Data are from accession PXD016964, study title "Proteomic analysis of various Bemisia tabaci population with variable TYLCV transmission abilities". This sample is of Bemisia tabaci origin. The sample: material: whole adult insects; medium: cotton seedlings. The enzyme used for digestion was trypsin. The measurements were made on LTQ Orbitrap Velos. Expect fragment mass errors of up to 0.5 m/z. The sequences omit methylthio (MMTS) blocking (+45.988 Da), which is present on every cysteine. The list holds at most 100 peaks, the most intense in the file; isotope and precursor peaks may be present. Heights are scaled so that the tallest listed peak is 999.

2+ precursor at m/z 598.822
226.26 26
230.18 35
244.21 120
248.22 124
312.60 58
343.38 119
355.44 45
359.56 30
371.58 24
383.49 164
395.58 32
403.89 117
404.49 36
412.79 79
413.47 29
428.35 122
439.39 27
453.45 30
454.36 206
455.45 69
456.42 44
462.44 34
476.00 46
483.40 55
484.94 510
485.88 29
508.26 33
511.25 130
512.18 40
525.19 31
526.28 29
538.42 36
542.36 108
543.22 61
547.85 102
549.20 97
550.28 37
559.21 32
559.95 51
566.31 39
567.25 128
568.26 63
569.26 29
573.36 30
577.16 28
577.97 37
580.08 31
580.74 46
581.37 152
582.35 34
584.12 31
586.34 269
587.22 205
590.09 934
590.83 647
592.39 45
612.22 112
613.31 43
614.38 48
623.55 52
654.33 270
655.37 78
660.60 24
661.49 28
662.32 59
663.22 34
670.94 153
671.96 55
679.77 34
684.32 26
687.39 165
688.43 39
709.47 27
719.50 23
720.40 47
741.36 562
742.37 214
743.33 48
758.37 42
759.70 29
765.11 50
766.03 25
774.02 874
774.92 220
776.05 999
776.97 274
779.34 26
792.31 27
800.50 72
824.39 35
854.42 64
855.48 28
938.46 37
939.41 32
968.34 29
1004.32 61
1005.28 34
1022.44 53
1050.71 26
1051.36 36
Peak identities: 383.49 = y3, 454.36 = y4, 567.25 = y5, 654.33 = y6, 741.36 = y7, 854.42 = y8, 484.94 = y9²⁺, 542.36 = y10²⁺, 343.38 = b3, 1022.44 = b10, 439.39 = b4-NH3, 612.22 = b6-H2O, 428.35 = a4, 590.09 = precursor-H2O²⁺, 455.45 = y4 13C, 568.26 = y5 13C, 655.37 = y6 13C, 742.37 = y7 13C, 855.48 = y8 13C
Matches:
1. LDNLSSLAAHR [99%]
Molecular formula: C50H85N17O17; Calculated monoisotopic mass: 1195.6309 Da; Protein match: EF-hand domain-containing protein (BEMITA_LOCUS213, A0AAI8UUF8); Taxon: Bemisia tabaci